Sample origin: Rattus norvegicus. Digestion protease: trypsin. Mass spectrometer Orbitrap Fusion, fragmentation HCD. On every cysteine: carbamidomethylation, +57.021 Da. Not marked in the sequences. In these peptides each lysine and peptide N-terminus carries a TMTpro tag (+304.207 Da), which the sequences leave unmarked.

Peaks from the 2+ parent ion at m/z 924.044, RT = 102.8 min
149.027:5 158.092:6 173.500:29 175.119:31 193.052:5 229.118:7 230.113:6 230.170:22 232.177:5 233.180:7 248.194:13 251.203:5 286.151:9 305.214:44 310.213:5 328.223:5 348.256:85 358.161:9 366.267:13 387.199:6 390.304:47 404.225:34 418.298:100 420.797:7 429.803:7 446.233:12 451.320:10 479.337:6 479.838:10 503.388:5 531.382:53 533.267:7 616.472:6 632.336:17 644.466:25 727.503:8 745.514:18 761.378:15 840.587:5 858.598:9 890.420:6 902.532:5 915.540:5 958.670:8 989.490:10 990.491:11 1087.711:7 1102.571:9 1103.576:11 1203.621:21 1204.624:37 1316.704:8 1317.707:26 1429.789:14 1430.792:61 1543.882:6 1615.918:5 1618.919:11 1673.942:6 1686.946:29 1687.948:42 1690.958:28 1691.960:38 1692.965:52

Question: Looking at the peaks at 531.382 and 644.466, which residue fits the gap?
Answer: Gap of 113.084 observed, consistent with residue mass 113.084 for leucine or isoleucine (L/I).

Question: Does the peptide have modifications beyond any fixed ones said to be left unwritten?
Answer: No modifications to list.

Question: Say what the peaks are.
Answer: y1 at 175.119; y3 at 404.225; y4 at 533.267; y5 at 632.336; y6 at 761.378; y7 at 890.420; y8 at 989.490; y9 at 1102.571; y10 at 1203.621; y11 at 1316.704; y12 at 1429.789; b1 at 418.298; b2 at 531.382; b3 at 644.466; b4 at 745.514; b5 at 858.598; y1-NH3 at 158.092; y2-NH3 at 286.151; y3-NH3 at 387.199; b4-H2O at 727.503; b5-H2O at 840.587; a1 at 390.304; a2 at 503.388; a3 at 616.472; int VE at 229.118; int TQ at 230.113; int LIT-H2O at 310.213; int LIT at 328.223; int VEE at 358.161; tag ion at 305.214; y8 isotope at 990.491; y9 isotope at 1103.576

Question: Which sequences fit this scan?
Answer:
  ILITIVEEVETQR: 99%

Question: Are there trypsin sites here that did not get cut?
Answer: No, none.

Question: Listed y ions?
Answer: y1, y3, y4, y5, y6, y7, y8, y9, y10, y11 and y12.

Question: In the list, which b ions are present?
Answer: b1, b2, b3, b4 and b5.

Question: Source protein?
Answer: Plectin (Plec, P30427), residues 3427 to 3439 (not unique: other genes encoding it, 1).